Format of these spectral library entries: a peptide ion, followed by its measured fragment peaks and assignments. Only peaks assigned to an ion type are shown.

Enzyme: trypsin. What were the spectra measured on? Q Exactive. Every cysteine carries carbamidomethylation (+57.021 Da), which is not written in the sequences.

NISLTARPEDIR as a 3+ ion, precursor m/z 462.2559
112.087 [1] <immonium R-NH3>,
158.093 [3] <y1-NH3>,
173.128 [7] <int(IS-CO)>,
175.119 [16] <y1>,
183.113 [11] <int(IS-H2O)>,
200.139 [54] <a2>,
201.123 [4] <int(IS)>,
228.134 [8] <b2>,
271.175 [4] <y2-NH3>,
288.202 [100] <y2>,
315.167 [2] <b3>,
342.130 [3] <int(PED)>,
403.231 [2] <y3>,
428.736 [2] <y7++>,
479.258 [6] <y8++>,
535.804 [5] <y9++>,
570.305 [1] <y10-H2O++>,
579.316 [35] <y10++>,
629.324 [7] <y5>,
839.431 [2] <y7-NH3>,
940.480 [3] <y8-NH3>
ID confidence: firm, 99%

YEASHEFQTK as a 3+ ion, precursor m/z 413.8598
101.071 [1] <immonium Q>,
102.055 [5] <immonium E>,
110.072 [19] <immonium H>,
120.081 [6] <immonium F>,
129.102 [19] <y1-H2O>,
130.087 [9] <y1-NH3>,
136.076 [100] <immonium Y>,
147.113 [11] <y1>,
197.104 [1] <int(SH-CO)>,
225.098 [5] <int(SH)>,
230.150 [3] <y2-H2O>,
248.161 [10] <y2>,
265.118 [12] <a2>,
267.108 [3] <int(HE)>,
293.113 [2] <b2>,
296.135 [2] <int(ASH)>,
354.140 [1] <int(SHE)>,
358.209 [1] <y3-H2O>,
359.192 [3] <y3-NH3>,
395.198 [15] <y6++>,
405.176 [1] <int(EFQ)>,
425.179 [5] <int(EASH)>,
429.709 [1] <y7-H2O++>,
438.715 [9] <y7++>,
465.225 [2] <y8-H2O++>,
474.231 [6] <y8++>,
523.287 [8] <y4>,
529.748 [10] <y9-H2O++>,
538.757 [2] <y9++>,
634.322 [3] <y5-H2O>,
652.332 [12] <y5>,
789.386 [5] <y6>,
876.415 [3] <y7>
ID confidence: firm, 99%

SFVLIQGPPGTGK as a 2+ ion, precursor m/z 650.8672
120.081 [79] <immonium F>,
129.102 [67] <y1-H2O>,
130.086 [17] <y1-NH3>,
147.113 [41] <y1>,
155.081 [14] <int(GP)>,
207.113 [61] <a2>,
235.107 [100] <b2>,
334.177 [97] <b3>,
447.259 [14] <b4>,
459.253 [14] <y5>,
556.308 [82] <y6>,
613.332 [91] <y7>,
724.366 [50] <y8-NH3>,
741.387 [17] <y8>,
854.469 [35] <y9>,
967.559 [11] <y10>
ID confidence: firm, 99%

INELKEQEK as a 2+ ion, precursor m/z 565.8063
129.102 [100] <y1-H2O>,
130.086 [19] <y1-NH3>,
147.113 [48] <y1>,
200.138 [7] <a2>,
211.107 [9] <b2-NH3>,
228.134 [29] <b2>,
258.144 [5] <y2-H2O>,
276.154 [5] <y2>,
340.150 [4] <b3-NH3>,
357.176 [27] <b3>,
386.203 [4] <y3-H2O>,
404.214 [5] <y3>,
443.236 [12] <y7-H2O++>,
500.753 [9] <y8-NH3++>,
509.263 [40] <y8++>,
515.245 [12] <y4-H2O>,
533.256 [23] <y4>,
661.350 [26] <y5>,
774.434 [29] <y6>,
885.468 [9] <y7-H2O>,
903.479 [27] <y7>,
1000.494 [8] <y8-NH3>,
1017.519 [28] <y8>
ID confidence: firm, 99%

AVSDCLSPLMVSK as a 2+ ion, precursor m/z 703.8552
104.053 [8] <immonium M>,
129.102 [12] <y1-H2O>,
133.043 [14] <immonium C(cam)>,
143.118 [100] <a2>,
147.112 [10] <y1>,
171.112 [48] <b2>,
201.123 [7] <int(LS)>,
203.066 [8] <int(SD)>,
234.144 [28] <y2>,
258.145 [9] <b3>,
333.214 [13] <y3>,
363.097 [11] <int(SDC)>,
429.218 [7] <int(SPLM)>,
464.252 [27] <y4>,
528.285 [11] <int(PLMVS)>,
674.392 [47] <y6>,
761.423 [67] <y7>,
874.505 [14] <y8>,
1236.581 [27] <y11>
ID confidence: firm, 99%